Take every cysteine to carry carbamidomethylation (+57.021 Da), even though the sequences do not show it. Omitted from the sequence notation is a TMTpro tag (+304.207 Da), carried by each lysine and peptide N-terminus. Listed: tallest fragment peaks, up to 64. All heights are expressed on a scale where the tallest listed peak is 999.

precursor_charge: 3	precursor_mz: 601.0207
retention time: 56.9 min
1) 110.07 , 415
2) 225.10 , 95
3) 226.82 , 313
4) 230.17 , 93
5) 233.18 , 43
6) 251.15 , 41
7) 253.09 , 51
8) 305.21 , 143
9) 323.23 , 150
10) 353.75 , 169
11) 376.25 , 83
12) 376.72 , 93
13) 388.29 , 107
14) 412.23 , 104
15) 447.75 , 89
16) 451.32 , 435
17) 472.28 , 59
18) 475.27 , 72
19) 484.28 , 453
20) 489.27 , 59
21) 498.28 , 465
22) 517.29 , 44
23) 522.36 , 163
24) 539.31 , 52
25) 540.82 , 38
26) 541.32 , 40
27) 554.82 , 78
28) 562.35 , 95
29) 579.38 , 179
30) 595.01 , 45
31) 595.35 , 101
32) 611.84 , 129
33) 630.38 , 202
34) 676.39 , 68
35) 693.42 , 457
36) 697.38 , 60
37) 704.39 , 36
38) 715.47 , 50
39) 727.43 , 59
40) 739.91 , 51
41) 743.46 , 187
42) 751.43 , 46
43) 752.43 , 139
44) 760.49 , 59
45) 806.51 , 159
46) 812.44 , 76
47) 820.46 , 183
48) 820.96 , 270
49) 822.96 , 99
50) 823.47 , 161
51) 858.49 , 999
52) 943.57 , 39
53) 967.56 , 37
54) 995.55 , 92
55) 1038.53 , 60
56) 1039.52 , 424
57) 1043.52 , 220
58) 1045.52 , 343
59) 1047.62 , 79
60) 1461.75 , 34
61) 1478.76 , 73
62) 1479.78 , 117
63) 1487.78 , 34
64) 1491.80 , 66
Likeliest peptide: Q(-nh3)TLIDHLNQK (75%); alternatively none of these (25%)
Peaks accounted for:
mz,ion
451.32,y1
579.38,y2
693.42,y3
806.51,y4
943.57,y5
472.28,y5^2
517.29,b2
630.38,b3
743.46,b4
858.49,b5
995.55,b6
498.28,b6^2
554.82,b7^2
611.84,b8^2
562.35,y2-NH3
489.27,b6-H2O^2
715.47,a4
967.56,a6
595.01,p-H2O^3
595.35,p-NH3^3
225.10,int DH-CO
251.15,int HL
253.09,int DH
110.07,H immonium
305.21,cleaved tag

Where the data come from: Proteolysis was carried out with trypsin. For these measurements the instrument was Orbitrap Fusion Lumos.